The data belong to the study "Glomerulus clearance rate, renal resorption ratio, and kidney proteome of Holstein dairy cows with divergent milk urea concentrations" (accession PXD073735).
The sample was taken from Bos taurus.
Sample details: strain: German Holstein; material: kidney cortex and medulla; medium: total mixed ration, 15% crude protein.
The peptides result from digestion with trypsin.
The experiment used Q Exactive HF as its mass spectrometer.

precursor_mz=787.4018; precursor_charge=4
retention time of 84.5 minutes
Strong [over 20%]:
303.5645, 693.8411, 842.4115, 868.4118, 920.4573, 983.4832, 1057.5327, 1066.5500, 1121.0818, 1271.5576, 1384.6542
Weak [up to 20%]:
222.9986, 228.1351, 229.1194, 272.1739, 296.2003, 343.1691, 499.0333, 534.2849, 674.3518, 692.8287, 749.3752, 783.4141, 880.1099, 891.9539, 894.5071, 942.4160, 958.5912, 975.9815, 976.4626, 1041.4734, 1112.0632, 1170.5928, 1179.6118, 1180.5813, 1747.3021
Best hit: VVVRPVEDGDIQGVWLLTEVDHWNNEK, probability 0.90
Modifications: none; Molecular formula: C141H216N38O44; Error: -1.6 ppm; Matched intensity: 49%; Cleavages seen: 11 of 26; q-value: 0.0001; Source protein: Tumor protein p63-regulated gene 1-like protein (TPRG1L, Q32LJ4); Taxon: Bos taurus; Measured neutral mass: 3145.578 Da
Peak annotations: 942.4160 = y7, 1041.4734 = y8, 1271.5576 = y10, 1384.6542 = y11, 692.8287 = y11²⁺, 749.3752 = y12²⁺, 842.4115 = y13²⁺, 891.9539 = y14²⁺, 920.4573 = y15²⁺, 983.4832 = y25³⁺, 894.5071 = b8, 1066.5500 = b10, 975.9815 = y16-NH3²⁺, 674.3518 = b13-NH3²⁺, 229.1194 = int(VE)